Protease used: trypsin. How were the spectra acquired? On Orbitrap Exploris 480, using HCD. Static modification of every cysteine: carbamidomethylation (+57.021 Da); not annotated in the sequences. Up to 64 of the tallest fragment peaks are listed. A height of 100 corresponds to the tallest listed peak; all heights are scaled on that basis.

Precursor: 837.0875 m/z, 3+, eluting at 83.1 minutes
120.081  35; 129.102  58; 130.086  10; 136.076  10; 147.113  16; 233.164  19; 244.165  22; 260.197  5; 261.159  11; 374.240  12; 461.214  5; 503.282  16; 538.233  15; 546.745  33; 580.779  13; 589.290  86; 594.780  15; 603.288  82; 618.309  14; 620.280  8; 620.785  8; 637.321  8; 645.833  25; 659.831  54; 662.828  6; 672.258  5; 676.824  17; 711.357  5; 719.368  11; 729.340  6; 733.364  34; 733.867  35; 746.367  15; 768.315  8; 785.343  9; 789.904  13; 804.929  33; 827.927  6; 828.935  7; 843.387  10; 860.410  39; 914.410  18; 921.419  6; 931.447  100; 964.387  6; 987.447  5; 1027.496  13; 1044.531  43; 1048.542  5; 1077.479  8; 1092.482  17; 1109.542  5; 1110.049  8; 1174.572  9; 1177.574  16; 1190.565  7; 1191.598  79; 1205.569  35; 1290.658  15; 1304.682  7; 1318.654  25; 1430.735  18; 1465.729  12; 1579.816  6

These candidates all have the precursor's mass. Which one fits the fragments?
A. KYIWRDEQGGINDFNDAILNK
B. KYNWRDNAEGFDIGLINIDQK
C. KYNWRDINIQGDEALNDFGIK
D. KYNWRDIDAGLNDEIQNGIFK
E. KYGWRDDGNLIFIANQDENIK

E, KYGWRDDGNLIFIANQDENIK. Compare the matched b and y ions: 5 for A, 3 for B, 3 for C, 6 for D and 23 for E.

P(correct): 99%
Peak annotations: Imm-F (120.081), y1-H2O (129.102), y1-NH3 (130.086), Imm-Y (136.076), y1 (147.113), internal-IF-CO (233.164), y2 (260.197), internal-IF (261.159), y3 (374.240), b7++ (461.214), y4 (503.282), b9-NH3++ (538.233), b9++ (546.745), b10-NH3++ (594.780), b10++ (603.288), y5 (618.309), b11++ (659.831), y6-NH3 (729.340), b12++ (733.364), b12++ isotope (733.867), y6 (746.367), b13++ (789.904), y7-NH3 (843.387), y7 (860.410), b7 (921.419), y8 (931.447), y9-NH3 (1027.496), y9 (1044.531), b9 (1092.482), y19++ (1109.542), y19++ isotope (1110.049), y10-NH3 (1174.572), a10 (1177.574), y10 (1191.598), b10 (1205.569), a11 (1290.658), y11 (1304.682), b11 (1318.654), b12 (1465.729)